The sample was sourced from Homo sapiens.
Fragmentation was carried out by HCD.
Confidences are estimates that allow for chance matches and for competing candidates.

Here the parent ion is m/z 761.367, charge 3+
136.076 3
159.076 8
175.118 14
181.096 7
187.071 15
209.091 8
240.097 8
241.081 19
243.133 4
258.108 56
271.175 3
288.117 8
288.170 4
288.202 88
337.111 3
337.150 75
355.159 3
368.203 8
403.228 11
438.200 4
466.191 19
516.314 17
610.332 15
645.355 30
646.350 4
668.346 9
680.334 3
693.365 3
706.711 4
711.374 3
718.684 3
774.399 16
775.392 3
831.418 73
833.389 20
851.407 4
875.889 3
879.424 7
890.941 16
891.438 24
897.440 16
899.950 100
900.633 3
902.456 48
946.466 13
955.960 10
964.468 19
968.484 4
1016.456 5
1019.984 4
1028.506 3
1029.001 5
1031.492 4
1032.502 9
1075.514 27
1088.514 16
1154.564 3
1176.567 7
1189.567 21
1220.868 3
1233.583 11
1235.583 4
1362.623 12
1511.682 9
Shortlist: {"EPQEPNRLETGEAGEELDLR": "almost certain"}
Chemical formula: C94H152N28O38 | Calculated monoisotopic mass: 2281.0822 Da | Backbone bonds with an ion: 16 of 19 | Protein: Reticulon-2 (RTN2, O75298) | Position in protein: 172-191 | Taxon: Homo sapiens | Measured neutral mass: 2281.079 Da | Stretches of unproven order: E1-P2, P5-R7
Ion assignments: TG internal = 159.076, y1 = 175.118, GE internal = 187.071, b2-H2O = 209.091, QE-H2O internal = 240.097, LE internal = 243.133, QE internal = 258.108, y2-NH3 = 271.175, ETG internal = 288.117, y2 = 288.202, b3-H2O = 337.150, b3 = 355.159, PNR internal = 368.203, y3 = 403.228, b4-H2O = 466.191, y4 = 516.314, PNRLE internal = 610.332, y5 = 645.355, PNRLET internal = 711.374, y6 = 774.399, y7 = 831.418, b7-H2O = 833.389, b7 = 851.407, y16-H2O 2+ = 890.941, y16-NH3 2+ = 891.438, y16 2+ = 899.950, y8 = 902.456, b8-H2O = 946.466, y17-NH3 2+ = 955.960, b8 = 964.468, y18-NH3 2+ = 1019.984, y18 2+ = 1028.506, y18 2+ isotope = 1029.001, y9 = 1031.492, b9-H2O = 1075.514, y10 = 1088.514, b10-H2O = 1176.567, y11 = 1189.567, b11-H2O = 1233.583, b12-H2O = 1362.623